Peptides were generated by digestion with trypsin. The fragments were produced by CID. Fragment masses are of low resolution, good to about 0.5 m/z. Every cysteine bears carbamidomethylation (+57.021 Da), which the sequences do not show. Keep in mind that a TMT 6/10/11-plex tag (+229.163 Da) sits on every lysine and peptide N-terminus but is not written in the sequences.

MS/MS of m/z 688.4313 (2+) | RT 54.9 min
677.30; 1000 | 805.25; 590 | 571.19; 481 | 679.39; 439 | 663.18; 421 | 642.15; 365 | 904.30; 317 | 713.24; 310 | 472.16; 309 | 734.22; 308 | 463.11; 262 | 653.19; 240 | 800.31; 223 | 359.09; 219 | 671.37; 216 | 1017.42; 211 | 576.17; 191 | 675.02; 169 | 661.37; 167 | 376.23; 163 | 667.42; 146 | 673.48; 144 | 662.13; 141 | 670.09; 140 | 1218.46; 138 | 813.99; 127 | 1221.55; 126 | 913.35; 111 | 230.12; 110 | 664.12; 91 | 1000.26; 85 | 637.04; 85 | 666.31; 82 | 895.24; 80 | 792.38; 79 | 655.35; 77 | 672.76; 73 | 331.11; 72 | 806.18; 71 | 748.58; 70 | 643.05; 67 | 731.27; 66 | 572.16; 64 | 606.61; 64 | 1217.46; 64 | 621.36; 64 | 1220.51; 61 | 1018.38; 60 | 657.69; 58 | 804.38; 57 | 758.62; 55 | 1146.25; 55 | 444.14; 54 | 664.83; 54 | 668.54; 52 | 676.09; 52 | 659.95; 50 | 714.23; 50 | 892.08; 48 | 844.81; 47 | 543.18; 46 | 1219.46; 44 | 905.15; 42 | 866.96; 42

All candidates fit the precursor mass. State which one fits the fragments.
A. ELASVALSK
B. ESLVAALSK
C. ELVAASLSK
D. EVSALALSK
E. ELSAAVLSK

ELVAASLSK, option C.

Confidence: almost certain, 99%
Ion assignments:
331.11	a1
359.09	b1 or y1-NH3
376.23	y1
444.14	a2
463.11	y2
472.16	b2
543.18	a3
571.19	b3
572.16	b3 M+1
576.17	y3
642.15	b4
643.05	b4 M+1
663.18	y4
664.12	y4 M+1
679.39	precursor-H2O²⁺
713.24	b5
714.23	b5 M+1
734.22	y5
800.31	b6
805.25	y6
806.18	y6 M+1
904.30	y7
905.15	y7 M+1
913.35	b7
1000.26	b8
1017.42	y8
1018.38	y8 M+1